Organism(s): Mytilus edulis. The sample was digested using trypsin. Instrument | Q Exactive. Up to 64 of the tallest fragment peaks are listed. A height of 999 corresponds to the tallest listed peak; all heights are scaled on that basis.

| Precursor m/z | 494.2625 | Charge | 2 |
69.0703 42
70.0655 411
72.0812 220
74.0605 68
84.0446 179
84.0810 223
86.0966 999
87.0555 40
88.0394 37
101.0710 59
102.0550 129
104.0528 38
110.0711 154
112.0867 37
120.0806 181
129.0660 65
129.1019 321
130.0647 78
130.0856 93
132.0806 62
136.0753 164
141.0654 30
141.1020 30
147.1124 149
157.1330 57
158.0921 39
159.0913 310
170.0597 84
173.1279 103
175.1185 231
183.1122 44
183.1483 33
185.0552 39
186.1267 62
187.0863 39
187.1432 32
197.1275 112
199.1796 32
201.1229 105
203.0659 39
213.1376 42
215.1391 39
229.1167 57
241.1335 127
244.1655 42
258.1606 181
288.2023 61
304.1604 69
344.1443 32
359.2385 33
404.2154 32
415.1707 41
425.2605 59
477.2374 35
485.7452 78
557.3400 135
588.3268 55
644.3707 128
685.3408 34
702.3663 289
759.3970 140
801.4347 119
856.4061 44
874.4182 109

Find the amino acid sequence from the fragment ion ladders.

Precursor (2+) at m/z 494.2625: neutral mass 986.510 Da.

For the y series, read from the C-terminus and start from water plus a proton (19.018):
y1 175.1185: +156.1007 = R
y2 288.2023: +113.0838 = L/I
y3 425.2605: +137.0582 = H
y4 588.3268: +163.0663 = Y
y5 702.3663: +114.0395 = N
y6 801.4347: +99.0684 = V
Last y ion to MH+: 186.08 = W

The peptide that matches is WVNYHLR, with a calculated mass of 986.509 Da. Caveat: nothing in these steps tells L from I.

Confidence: confident
Fragment ions: y1 at 175.1185, y2 at 288.2023, y3 at 425.2605, y4 at 588.3268, y5 at 702.3663, y6 at 801.4347, y1-NH3 at 158.0921, y5-NH3 at 685.3408, a2 at 258.1606, prec-NH3 2+ at 485.7452, internal NYH at 415.1707, immonium V at 72.0812, immonium L/I at 86.0966, immonium N at 87.0555, immonium H at 110.0711, immonium R-NH3 at 112.0867, immonium Y at 136.0753, immonium W at 159.0913